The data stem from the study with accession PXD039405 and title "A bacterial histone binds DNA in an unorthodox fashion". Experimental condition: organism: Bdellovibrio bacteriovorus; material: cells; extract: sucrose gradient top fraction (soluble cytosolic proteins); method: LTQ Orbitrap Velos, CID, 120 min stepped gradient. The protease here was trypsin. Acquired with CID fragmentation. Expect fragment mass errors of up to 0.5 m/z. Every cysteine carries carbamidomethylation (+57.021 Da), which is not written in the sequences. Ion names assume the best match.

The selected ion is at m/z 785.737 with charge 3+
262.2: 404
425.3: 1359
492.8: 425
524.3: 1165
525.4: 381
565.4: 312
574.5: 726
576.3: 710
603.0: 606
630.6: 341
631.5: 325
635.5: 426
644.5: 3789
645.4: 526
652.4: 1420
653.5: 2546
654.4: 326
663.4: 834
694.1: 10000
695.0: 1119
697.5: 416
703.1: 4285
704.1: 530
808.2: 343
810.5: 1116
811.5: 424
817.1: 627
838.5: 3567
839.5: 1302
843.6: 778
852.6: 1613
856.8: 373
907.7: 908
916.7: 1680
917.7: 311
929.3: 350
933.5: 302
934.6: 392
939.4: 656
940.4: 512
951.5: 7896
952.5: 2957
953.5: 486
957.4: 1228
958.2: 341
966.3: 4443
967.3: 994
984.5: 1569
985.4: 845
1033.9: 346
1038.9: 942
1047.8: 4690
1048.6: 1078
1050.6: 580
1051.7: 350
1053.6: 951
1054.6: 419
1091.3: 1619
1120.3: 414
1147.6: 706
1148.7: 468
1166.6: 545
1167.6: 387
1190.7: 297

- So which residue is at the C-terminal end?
  That is arginine (R).

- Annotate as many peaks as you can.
  y2 (262.2), y3 (425.3), b10++ (492.8), y4 (524.3), y4 iso1 (525.4), b11++ (574.5), y10++ (576.3), b12++ (603.0), b6 (644.5), b6 iso1 (645.4), y5 (652.4), b13++ (653.5), b14-H2O++ (694.1), b14++ (703.1), b8-H2O (810.5), b16++ (817.1), y7 (838.5), y7 iso1 (839.5), b17++ (852.6), b18-H2O++ (907.7), b18++ (916.7), y8-H2O (933.5), y8-NH3 (934.6), y8 (951.5), y8 iso1 (952.5), b19++ (966.3), b10 (984.5), b10 iso1 (985.4), b20++ (1047.8), y9 (1050.6), y9 iso1 (1051.7), b21++ (1091.3), b11 (1147.6), b11 iso1 (1148.7)

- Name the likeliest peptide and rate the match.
  DTSLRAPSGVYGTVIDAQVYSR (prob. 0.99)

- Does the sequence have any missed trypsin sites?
  Missed cleavages: 1; C-terminal to R5.

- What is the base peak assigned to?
  Ion: b14-H2O++. m/z: 694.1. Corresponds to the first 14 residues (DTSLRAPSGVYGTV), charge 2+ after loss of water.

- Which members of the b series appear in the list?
  b6, b10, b11, b12, b13, b14, b16, b17, b18, b19, b20 and b21.